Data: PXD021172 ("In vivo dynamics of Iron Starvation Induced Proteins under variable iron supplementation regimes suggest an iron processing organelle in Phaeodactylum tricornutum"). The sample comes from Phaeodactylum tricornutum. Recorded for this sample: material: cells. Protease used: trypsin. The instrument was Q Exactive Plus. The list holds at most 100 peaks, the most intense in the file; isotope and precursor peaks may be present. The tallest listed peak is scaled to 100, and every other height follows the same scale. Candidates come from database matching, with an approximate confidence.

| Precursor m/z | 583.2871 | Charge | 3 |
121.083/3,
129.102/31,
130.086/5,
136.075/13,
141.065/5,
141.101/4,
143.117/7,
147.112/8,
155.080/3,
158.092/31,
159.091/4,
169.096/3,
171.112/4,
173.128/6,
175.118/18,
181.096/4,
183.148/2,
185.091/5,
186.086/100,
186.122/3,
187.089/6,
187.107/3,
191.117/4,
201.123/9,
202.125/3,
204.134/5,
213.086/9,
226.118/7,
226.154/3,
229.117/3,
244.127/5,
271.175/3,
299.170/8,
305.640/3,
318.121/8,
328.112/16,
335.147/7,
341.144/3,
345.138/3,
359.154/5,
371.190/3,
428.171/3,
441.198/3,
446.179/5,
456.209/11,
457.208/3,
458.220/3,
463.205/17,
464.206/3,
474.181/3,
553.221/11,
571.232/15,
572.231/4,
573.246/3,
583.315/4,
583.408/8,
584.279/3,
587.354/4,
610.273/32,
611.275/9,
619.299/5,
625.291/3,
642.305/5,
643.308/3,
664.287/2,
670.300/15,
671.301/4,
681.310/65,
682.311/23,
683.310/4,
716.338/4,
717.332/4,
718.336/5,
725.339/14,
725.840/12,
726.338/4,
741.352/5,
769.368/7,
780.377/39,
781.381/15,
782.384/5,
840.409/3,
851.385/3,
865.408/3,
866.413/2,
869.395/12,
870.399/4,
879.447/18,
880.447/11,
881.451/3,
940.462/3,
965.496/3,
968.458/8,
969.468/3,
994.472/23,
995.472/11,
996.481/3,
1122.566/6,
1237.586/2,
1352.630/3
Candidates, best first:
1. (+57.02)-AGLPDDKDVVAFQC(+57.02)R (highly likely, 85%)
Calculated mass: 1746.8359 Da
Mass error: +2.0 ppm
Matched intensity: 75%
From protein: sulfate adenylyltransferase (PHATRDRAFT_42282, B7GA44)
Organism: Phaeodactylum tricornutum
Order not shown by the fragments: A1-G2
Labelled peaks: 143.117 is internal GL-CO; 158.092 is a2; 171.112 is internal GL; 175.118 is y1; 185.091 is internal PD-CO; 186.086 is b2; 187.089 is b2 iso1; 213.086 is internal PD; 244.127 is internal DK; 271.175 is a3; 299.170 is b3; 305.640 is y4(2+); 318.121 is y2-NH3; 328.112 is internal PDD; 335.147 is y2; 359.154 is internal DDK; 441.198 is internal LPDD; 446.179 is y3-NH3; 456.209 is internal PDDK; 457.208 is internal PDDK iso1; 458.220 is internal DKDV; 463.205 is y3; 464.206 is y3 iso1; 474.181 is internal DDKD; 571.232 is internal PDDKD; 572.231 is internal PDDKD iso1; 610.273 is y4; 611.275 is y4 iso1; 619.299 is y10(2+); 664.287 is y5-NH3; 670.300 is internal PDDKDV; 671.301 is internal PDDKDV iso1; 681.310 is y5; 682.311 is y5 iso1; 683.310 is y5 iso2; 716.338 is y12-H2O(2+); 725.339 is y12(2+); 725.840 is y12(2+) iso1; 726.338 is y12(2+) iso2; 780.377 is y6; 781.381 is y6 iso1; 782.384 is y6 iso2; 851.385 is b8-H2O; 869.395 is b8; 870.399 is b8 iso1; 879.447 is y7; 880.447 is y7 iso1; 881.451 is y7 iso2; 940.462 is a9; 968.458 is b9; 969.468 is b9 iso1; 994.472 is y8; 995.472 is y8 iso1; 996.481 is y8 iso2; 1122.566 is y9; 1237.586 is y10; 1352.630 is y11